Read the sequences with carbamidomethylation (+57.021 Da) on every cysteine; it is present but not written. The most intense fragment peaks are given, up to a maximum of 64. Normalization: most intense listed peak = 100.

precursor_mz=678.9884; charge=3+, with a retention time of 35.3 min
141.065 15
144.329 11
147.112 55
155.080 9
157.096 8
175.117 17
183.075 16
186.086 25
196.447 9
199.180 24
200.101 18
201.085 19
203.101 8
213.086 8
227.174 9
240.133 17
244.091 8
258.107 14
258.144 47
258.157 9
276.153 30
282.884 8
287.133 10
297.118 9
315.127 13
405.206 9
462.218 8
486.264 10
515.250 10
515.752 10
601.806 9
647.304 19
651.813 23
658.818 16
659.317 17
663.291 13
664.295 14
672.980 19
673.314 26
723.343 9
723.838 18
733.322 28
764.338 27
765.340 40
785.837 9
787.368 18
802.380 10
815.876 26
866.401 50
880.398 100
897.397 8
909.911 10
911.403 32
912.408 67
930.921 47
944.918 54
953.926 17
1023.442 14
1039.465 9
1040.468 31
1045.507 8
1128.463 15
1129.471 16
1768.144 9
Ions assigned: 147.11 [y1+ +K] | 276.15 [y2+ +E] | 203.10 [y3++ +E] | 462.22 [y4+ +G] | 651.81 [y11++] | 200.10 [b2+ +AQ] | 733.32 [b6+] | 1045.51 [b9+ +LQA] | 658.82 [b11++ +RD] | 723.34 [b12++ +E] | 787.37 [b13++ +Q] | 815.88 [b14++ +G] | 880.40 [b15++ +E] | 944.92 [b16++ +E] | 258.14 [y2-H2O+] | 909.91 [y15-NH3++] | 183.08 [b2-NH3+] | 672.98 [precursor-H2O+++] | 673.31 [precursor-NH3+++] | 186.09 [int QG] | 258.11 [int EQ] | 297.12 [int EQG-H2O] | 315.13 [int EQG] | 659.32 [b11++ M+1]
Candidate sequences: {"AQFDRDLQARDEQGEEK": "99%"}
PTMs: none; Calculated mass: 2033.9403 Da; Intensity explained: 46%; Bonds covered: 9 of 16; Precursor neutral mass: 2033.943 Da

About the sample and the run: Source organism: Sparus aurata. Experimental condition: material: skin mucus; treatment: repeated net-handling. Proteins were digested with trypsin. Which instrument? Q Exactive.